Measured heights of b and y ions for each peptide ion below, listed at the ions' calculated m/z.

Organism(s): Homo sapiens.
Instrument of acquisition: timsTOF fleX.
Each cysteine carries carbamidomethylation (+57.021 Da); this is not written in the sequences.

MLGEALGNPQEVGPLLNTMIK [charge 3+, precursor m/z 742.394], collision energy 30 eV
#1 431.196|999 (b4)
#2 465.278|901 (y8++)
#3 493.789|428 (y9++)
#4 502.233|535 (b5)
#5 615.317|812 (b6)
#6 672.339|705 (b7)
#7 719.412|250 (y6)
#8 720.400|518 (y13++)
#9 786.381|526 (b8)
#10 805.932|865 (y15++)
#11 832.496|410 (y7)
#12 897.993|598 (y17++)
#13 929.549|999 (y8)
#14 986.570|901 (y9)
#15 991.025|651 (y19++)
#16 1011.493|660 (b10)
#17 1085.639|553 (y10)
#18 1140.535|401 (b11)
#19 1239.604|428 (b12)
#20 1296.625|410 (b13)

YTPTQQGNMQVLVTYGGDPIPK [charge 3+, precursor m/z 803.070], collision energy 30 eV
#1 244.166|400 (y2)
#2 454.302|417 (y4)
#3 463.219|156 (b4)
#4 474.245|695 (y9++)
#5 523.779|591 (y10++)
#6 580.322|765 (y11++)
#7 591.277|730 (b5)
#8 626.351|851 (y6)
#9 683.372|895 (y7)
#10 719.336|547 (b6)
#11 776.357|452 (b7)
#12 844.937|521 (y16++)
#13 846.436|626 (y8)
#14 890.400|469 (b8)
#15 908.967|400 (y17++)
#16 947.483|999 (y9)
#17 1021.441|408 (b9)
#18 1046.552|408 (y10)
#19 1072.046|660 (y20++)
#20 1149.499|512 (b10)
#21 1159.636|478 (y11)
#22 1248.568|391 (b11)
#23 1258.704|339 (y12)
#24 1361.652|434 (b12)
#25 1460.720|330 (b13)

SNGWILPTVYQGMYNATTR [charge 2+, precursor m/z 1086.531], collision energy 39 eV
#1 445.183|623 (b4)
#2 558.267|921 (b5)
#3 562.294|363 (y5)
#4 671.351|882 (b6)
#5 725.358|753 (y6)
#6 768.404|117 (b7)
#7 856.398|571 (y7)
#8 913.420|675 (y8)
#9 968.520|558 (b9)
#10 1204.542|688 (y10)
#11 1501.710|999 (y13)

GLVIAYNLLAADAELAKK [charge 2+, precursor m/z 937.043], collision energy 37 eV
#1 270.181|450 (b3)
#2 774.436|648 (y7)
#3 844.493|252 (b8)
#4 845.473|790 (y8)
#5 916.510|999 (y9)
#6 1256.721|516 (y12)

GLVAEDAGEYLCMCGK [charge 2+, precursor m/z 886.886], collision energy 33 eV
#1 270.181|970 (b3)
#2 341.218|525 (b4)
#3 364.165|554 (y3)
#4 470.261|481 (b5)
#5 495.205|518 (y4)
#6 585.288|999 (b6)
#7 655.236|445 (y5)
#8 656.325|306 (b7)
#9 713.346|591 (b8)
#10 768.320|306 (y6)
#11 842.389|700 (b9)
#12 931.383|394 (y7)
#13 1005.452|635 (b10)
#14 1117.448|357 (y9)
#15 1118.536|365 (b11)
#16 1188.485|211 (y10)
#17 1278.567|445 (b12)
#18 1303.512|496 (y11)
#19 1503.591|379 (y13)